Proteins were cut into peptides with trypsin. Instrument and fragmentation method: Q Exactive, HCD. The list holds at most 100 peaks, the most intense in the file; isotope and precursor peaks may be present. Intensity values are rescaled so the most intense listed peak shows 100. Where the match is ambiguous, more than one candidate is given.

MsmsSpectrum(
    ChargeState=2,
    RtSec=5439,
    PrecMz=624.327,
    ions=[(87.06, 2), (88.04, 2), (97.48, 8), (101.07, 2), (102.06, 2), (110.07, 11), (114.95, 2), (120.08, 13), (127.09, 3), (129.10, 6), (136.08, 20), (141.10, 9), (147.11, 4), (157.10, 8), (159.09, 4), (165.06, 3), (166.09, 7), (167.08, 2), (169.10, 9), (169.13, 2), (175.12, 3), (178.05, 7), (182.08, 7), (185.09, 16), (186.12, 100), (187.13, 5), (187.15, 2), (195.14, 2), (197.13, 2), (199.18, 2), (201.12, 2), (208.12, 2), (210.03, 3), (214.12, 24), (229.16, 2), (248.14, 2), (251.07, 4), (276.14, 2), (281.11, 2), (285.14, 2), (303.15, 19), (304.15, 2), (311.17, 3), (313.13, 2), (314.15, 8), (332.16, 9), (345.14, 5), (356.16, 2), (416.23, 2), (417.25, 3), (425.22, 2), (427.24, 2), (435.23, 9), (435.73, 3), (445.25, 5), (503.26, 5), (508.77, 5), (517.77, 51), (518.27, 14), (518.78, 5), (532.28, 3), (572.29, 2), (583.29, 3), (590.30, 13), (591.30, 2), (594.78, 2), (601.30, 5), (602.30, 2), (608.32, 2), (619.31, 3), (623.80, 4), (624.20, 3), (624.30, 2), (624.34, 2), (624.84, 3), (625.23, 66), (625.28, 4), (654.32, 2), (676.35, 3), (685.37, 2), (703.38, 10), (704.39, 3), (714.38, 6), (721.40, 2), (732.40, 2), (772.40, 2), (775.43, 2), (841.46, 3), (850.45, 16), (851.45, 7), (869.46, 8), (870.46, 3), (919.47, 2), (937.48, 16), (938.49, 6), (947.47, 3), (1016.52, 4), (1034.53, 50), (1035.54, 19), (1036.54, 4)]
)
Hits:
  NVPSFLSSIHF, almost certain, 99%
Chemical formula: C59H86N14O16
Cleavages seen: 9 of 10
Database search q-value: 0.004
Matched peaks: y1 at 166.09, y2 at 303.15, y3 at 416.23, y4 at 503.26, y5 at 590.30, y6 at 703.38, y7 at 850.45, y8 at 937.48, y9 at 1034.53, y9²⁺ at 517.77, b2 at 214.12, b3 at 311.17, y2-H2O at 285.14, y5-H2O at 572.29, y6-H2O at 685.37, y8-H2O at 919.47, y9-H2O at 1016.52, y9-H2O²⁺ at 508.77, a1 at 87.06, a2 at 186.12, int PS-CO at 157.10, int PS-H2O at 167.08, int VP-CO at 169.13, int PS at 185.09, int VP at 197.13, int LS at 201.12, int PSF-H2O at 314.15, int PSF at 332.16, int SSIH at 425.22, int PSFL at 445.25, int PSFLS at 532.28, int PSFLSS at 619.31, Imm-H at 110.07, Imm-F at 120.08, a2 M+1 at 187.13, y2 M+1 at 304.15, y9²⁺ M+1 at 518.27, y9²⁺ M+2 at 518.78, y5 M+1 at 591.30, y7 M+1 at 851.45, y8 M+1 at 938.49, y9 M+1 at 1035.54, y9 M+2 at 1036.54